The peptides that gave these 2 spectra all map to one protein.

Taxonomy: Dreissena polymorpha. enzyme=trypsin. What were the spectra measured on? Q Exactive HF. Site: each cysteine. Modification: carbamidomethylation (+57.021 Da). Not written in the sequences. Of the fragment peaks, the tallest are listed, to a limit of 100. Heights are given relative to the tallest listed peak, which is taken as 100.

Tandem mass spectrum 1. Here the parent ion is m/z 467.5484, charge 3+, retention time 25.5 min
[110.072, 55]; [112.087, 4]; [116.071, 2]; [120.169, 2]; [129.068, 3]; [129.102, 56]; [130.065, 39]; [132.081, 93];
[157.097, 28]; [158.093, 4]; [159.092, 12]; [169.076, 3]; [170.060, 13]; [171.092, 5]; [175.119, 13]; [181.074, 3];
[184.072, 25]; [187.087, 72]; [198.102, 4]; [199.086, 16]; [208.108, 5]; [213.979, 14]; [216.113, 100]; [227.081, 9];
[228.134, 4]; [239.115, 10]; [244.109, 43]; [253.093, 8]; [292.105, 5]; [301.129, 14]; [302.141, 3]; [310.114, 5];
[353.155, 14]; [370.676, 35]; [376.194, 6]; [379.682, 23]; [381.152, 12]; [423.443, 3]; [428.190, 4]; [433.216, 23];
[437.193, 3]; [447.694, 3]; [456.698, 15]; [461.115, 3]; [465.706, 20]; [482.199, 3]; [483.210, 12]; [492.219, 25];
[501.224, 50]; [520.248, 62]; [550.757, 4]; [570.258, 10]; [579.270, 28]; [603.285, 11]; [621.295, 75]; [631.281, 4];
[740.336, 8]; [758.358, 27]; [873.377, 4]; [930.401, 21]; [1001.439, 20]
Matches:
1. GWGVAGDHTSGGGSR (99%)
Labelled peaks: 216.113 is a2 | 621.295 is y7 | 520.248 is y6 | 129.102 is int(GV-CO) | 110.072 is immonium H | 501.224 is y11^2+ | 244.109 is b2 | 370.676 is y8-H2O^2+ | 157.097 is int(GV) | 579.270 is y13^2+ | 758.358 is y8 | 492.219 is y11-H2O^2+ | 433.216 is y5 | 379.682 is y8^2+ | 930.401 is y10 | 1001.439 is y11 | 465.706 is y10^2+ | 456.698 is y10-H2O^2+ | 301.129 is b3 | 175.119 is y1 | 159.092 is immonium W | 381.152 is int(AGDH) | 603.285 is y7-H2O | 239.115 is int(HT) | 253.093 is int(DH) | 740.336 is y8-H2O | 376.194 is y4 | 208.108 is y5-H2O^2+ | 310.114 is int(GDH) | 158.093 is y1-NH3 | 428.190 is y9-H2O^2+ | 873.377 is y9 | 228.134 is int(GVA) | 550.757 is y12^2+ | 112.087 is immonium R-NH3 | 437.193 is y9^2+ | 129.068 is int(AG)

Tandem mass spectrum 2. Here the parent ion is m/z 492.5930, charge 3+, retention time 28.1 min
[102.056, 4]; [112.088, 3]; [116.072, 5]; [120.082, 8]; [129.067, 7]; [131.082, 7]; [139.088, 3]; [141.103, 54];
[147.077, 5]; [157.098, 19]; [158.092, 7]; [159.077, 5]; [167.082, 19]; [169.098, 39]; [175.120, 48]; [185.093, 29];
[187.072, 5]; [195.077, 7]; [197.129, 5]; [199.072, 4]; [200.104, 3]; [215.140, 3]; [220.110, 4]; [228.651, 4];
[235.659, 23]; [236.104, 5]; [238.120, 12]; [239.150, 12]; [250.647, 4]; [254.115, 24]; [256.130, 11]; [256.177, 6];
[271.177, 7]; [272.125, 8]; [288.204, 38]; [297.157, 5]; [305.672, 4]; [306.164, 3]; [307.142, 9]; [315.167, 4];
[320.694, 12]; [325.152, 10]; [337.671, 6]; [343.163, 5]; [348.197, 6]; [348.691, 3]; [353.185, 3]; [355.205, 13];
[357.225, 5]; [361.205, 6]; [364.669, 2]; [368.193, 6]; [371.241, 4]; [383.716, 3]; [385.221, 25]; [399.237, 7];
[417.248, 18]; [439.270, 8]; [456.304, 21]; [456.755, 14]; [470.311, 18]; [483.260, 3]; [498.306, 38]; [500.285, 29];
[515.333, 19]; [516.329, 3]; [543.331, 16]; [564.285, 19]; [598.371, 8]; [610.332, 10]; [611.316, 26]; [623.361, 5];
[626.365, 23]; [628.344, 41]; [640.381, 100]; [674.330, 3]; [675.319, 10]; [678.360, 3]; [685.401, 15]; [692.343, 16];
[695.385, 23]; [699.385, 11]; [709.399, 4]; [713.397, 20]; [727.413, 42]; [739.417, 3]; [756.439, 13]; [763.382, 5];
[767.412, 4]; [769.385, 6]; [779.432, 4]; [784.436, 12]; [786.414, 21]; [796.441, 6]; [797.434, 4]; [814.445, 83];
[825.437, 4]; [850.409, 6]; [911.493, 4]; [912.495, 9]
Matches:
1. VREIQSAQM[+15.9949]EIR (99%)
Labelled peaks: 175.120 is y1 | 628.344 is y5-CH4SO | 498.306 is b4 | 288.204 is y2 | 500.285 is y4-CH4SO | 385.221 is b3 | 626.365 is b5 | 695.385 is b6-H2O | 786.414 is y7-CH4SO | 713.397 is b6 | 564.285 is y4 | 470.311 is a4 | 417.248 is y3 | 692.343 is y5 | 685.401 is a6 | 456.755 is b8^2+ | 756.439 is a7 | 784.436 is b7 | 239.150 is b2-NH3 | 699.385 is y6-CH4SO | 675.319 is y5-NH3 | 912.495 is b8 | 598.371 is a5 | 120.082 is b2-NH3^2+ | 158.092 is y1-NH3 | 271.177 is y2-NH3 | 399.237 is y3-H2O | 256.177 is b2 | 850.409 is y7 | 368.193 is b3-NH3 | 337.671 is y5-H2O^2+ | 348.197 is b6-H2O^2+ | 357.225 is a3 | 763.382 is y6 | 102.056 is immonium E | 767.412 is b7-NH3 | 674.330 is y5-H2O | 112.088 is immonium R-NH3 | 348.691 is b6-NH3^2+ | 383.716 is b7-H2O^2+
Probably co-isolated: APSSPSPALR (2+), giving 169.098 is b2 | 256.130 is b3 | 343.163 is b4 | 543.331 is y5 | 640.381 is y6 | 727.413 is y7 | 814.445 is y8 | 911.493 is y9

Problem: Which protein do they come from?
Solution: Peptidoglycan-recognition protein (DPMN_056893, A0A9D4CSJ6).

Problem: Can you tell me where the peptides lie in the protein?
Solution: VREIQSAQMEIR (71-82), GWGVAGDHTSGGGSR (104-118).

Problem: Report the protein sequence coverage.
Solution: Sequence coverage is 14% (27 of 190 residues).